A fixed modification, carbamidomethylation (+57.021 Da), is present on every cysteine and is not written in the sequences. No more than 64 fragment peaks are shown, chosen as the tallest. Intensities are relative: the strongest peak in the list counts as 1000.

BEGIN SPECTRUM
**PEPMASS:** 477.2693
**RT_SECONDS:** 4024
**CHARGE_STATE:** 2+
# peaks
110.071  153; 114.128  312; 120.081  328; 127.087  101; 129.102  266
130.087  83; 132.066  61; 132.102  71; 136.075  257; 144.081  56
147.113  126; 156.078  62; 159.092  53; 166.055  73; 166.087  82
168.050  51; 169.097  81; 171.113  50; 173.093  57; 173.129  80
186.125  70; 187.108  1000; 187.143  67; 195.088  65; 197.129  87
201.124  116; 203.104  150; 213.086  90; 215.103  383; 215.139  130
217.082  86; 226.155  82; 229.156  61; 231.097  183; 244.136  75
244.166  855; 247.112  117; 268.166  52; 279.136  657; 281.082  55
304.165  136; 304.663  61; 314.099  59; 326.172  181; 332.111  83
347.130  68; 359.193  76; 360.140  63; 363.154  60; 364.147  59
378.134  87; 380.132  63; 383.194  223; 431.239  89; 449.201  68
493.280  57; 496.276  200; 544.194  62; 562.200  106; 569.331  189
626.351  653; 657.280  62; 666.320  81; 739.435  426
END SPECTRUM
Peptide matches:
- DVIGPLDPK (99%)
Modified residues: none; Chemical formula: C43H72N10O14; Monoisotopic mass: 952.5229 Da; Precursor mass error: +1.2 ppm; Matched intensity: 46%; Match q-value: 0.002; Protein's organism: Danio rerio; Observed mass: 952.524 Da; Peptide ends: one end was not made by the enzyme; Residues the ladder does not order: D1-V2, P5-L6
Peak identities: 129.102 y1-18; 130.087 y1-17; 147.113 y1; 187.108 a2; 215.103 b2; 226.155 y2-18; 244.166 y2; 268.166 IGP internal; 326.172 PLD internal; 359.193 y3; 383.194 GPLD internal; 569.331 y5; 626.351 y6; 739.435 y7

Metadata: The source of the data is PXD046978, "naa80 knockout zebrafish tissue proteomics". Derived from Danio rerio. The proteins underwent trypsin digestion. The measurements used Orbitrap Exploris 480 as the mass spectrometer and HCD for fragmentation.